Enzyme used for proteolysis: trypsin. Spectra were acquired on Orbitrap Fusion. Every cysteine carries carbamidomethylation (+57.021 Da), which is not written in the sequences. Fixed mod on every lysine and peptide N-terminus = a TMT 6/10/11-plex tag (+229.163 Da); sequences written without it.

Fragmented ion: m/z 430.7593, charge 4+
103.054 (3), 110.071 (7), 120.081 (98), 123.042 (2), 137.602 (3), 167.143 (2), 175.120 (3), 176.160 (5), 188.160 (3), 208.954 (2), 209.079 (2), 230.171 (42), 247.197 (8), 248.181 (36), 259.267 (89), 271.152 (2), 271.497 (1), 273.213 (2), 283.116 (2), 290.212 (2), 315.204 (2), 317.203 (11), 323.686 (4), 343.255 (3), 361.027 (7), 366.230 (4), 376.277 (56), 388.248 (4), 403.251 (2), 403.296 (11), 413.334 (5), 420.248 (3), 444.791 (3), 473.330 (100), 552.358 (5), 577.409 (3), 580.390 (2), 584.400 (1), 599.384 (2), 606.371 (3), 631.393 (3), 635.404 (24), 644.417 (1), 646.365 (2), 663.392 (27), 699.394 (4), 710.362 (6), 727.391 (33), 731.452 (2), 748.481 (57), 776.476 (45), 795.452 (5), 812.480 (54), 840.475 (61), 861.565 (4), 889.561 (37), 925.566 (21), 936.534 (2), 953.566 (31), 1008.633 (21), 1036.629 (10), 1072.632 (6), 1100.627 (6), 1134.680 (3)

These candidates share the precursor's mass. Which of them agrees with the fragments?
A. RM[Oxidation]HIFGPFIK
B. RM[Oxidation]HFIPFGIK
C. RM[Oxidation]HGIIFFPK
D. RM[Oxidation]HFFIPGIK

RM[Oxidation]HGIIFFPK, candidate C. Match counts for b and y ions: 1 for A, 1 for B, 6 for C and 1 for D.

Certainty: confident, 98%
Interpreted peaks: 473.330 = y2+, 120.081 = immonium F, 840.475 = b5+, 376.277 = y1+, 812.480 = a5+, 776.476 = b5-CH4SO+, 230.171 = cleaved tag, 889.561 = b6-CH4SO+, 727.391 = b4+, 953.566 = b6+, 663.392 = b4-CH4SO+, 925.566 = a6+, 1036.629 = b7-CH4SO+, 110.071 = immonium H, 1100.627 = b7+, 1072.632 = a7+, 710.362 = b4-NH3+, 699.394 = a4+, 606.371 = b3-CH4SO+, 936.534 = b6-NH3+